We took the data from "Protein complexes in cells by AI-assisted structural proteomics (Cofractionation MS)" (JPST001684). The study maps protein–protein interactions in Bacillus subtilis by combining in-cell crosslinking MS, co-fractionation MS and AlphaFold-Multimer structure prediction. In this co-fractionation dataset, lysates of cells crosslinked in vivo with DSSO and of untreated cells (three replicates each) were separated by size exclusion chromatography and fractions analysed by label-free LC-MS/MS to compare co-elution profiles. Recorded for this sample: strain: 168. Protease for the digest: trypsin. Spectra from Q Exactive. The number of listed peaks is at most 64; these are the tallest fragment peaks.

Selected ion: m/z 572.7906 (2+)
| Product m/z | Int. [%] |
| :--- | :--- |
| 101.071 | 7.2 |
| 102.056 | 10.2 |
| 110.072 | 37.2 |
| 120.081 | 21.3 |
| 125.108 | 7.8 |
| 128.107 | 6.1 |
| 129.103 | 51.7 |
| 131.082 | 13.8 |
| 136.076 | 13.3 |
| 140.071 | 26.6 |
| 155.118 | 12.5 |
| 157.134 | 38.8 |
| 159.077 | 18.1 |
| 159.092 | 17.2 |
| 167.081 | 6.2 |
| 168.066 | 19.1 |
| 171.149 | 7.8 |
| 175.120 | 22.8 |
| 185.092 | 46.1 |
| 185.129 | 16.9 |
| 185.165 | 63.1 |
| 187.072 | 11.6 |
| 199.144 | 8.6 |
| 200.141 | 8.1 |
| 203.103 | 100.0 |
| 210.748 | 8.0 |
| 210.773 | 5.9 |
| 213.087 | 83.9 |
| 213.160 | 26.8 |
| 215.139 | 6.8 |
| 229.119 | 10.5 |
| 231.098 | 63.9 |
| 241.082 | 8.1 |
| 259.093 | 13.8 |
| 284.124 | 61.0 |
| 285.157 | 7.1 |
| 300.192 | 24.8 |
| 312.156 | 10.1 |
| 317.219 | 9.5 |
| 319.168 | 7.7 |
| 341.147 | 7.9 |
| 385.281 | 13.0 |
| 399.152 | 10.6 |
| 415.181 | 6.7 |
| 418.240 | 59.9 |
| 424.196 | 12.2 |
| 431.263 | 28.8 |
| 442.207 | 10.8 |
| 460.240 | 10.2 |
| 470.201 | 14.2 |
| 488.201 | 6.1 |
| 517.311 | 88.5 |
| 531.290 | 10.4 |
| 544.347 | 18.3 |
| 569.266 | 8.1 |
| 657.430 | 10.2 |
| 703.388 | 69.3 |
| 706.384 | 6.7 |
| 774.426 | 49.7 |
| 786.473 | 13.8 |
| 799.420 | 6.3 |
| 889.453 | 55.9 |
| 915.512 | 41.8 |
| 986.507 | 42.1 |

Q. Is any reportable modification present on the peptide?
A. No reportable modification.

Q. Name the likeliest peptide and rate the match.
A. ASPDAWVVSGR, 0.99

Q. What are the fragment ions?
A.
a2: 131.082
b2: 159.077
imm(W): 159.092
y1: 175.120
internal PDA: 284.124
y4: 418.240
internal PDAW: 470.201
y5: 517.311
y6: 703.388
y7: 774.426
y8: 889.453
y9: 986.507